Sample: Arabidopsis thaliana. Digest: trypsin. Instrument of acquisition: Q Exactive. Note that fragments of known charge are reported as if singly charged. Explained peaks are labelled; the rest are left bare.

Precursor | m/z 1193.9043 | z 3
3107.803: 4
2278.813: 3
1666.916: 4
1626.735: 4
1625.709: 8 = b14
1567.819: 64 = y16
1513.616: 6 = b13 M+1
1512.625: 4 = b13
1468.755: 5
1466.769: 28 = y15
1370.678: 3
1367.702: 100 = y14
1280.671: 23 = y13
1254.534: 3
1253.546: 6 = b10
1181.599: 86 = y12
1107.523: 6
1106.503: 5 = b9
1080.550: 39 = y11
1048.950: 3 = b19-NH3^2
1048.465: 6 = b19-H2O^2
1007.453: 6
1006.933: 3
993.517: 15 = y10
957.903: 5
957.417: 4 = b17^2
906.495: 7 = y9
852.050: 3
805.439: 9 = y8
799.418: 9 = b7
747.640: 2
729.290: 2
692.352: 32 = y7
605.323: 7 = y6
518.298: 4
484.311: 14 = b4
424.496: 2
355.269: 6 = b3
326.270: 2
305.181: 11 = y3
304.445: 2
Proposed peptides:
1) KLLEGEEC[Trioxidation]RM[Oxidation]SGDLSSNVTVSVTSSTISSNVASK [85%]
2) none of these [15%]
Formula: C143H247N41O61S2
Monoisotopic mass: 3578.6928 Da
Matched intensity: 88%
Cleavages seen: 20 of 33
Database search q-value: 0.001
Residues whose order the peaks leave open: K1-L3, G5-E7, C8-R9, S11-D13, S15-N17, S29-V31, A32-K34